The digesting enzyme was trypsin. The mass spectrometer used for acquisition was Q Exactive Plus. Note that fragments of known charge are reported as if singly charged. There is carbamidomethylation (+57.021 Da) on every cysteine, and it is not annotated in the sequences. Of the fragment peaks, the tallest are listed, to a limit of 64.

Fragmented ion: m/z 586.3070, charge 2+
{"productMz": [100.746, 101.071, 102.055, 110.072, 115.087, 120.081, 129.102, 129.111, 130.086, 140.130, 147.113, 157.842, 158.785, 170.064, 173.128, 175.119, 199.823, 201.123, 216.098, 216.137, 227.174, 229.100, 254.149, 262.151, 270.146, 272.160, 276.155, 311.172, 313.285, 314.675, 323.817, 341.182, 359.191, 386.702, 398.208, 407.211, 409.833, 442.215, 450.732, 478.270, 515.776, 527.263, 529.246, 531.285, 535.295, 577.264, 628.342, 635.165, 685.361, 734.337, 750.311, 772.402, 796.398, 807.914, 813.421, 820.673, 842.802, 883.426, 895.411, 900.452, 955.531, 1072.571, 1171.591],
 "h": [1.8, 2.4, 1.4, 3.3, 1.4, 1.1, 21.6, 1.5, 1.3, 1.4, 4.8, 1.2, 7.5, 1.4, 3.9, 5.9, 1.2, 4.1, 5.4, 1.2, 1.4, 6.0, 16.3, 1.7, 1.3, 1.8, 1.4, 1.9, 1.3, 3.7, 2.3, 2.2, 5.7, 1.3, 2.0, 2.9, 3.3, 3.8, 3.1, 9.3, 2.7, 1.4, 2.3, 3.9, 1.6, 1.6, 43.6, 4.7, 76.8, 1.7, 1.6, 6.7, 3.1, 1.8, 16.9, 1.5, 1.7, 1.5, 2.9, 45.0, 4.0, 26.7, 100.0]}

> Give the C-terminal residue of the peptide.
Arginine [R].

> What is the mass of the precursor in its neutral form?
1170.599 Da, from (m/z − 1.00728) × 2.

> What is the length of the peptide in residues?
Its length is 12 residues.

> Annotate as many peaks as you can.
175.119  y1 +R
262.151  y2 +S
531.285  y5 +PTA
628.342  y6 +P
314.675  y6++
685.361  y7 +G
813.421  y8 +Q
407.211  y8++
900.452  y9 +S
450.732  y9++
272.160  b3 +ASI
359.191  b4 +S
796.398  y8-NH3
398.208  y8-H2O++
883.426  y9-NH3
442.215  y9-NH3++
254.149  b3-H2O
341.182  b4-H2O
173.128  int. SI-CO
201.123  int. SI
216.098  int. SQ
270.146  int. PTA
101.071  imm Q

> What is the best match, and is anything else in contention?
ASISQGPPTASR
Confidence: very strong, 99%
Not ruled out: n/a

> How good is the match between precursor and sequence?
Computed m/z 586.3069, giving +0.1 ppm error.

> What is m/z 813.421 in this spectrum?
The identity of the m/z 813.421 peak is y8: the last 8 residues (QGPPTASR), charge 1+.

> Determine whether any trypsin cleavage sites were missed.
No, none.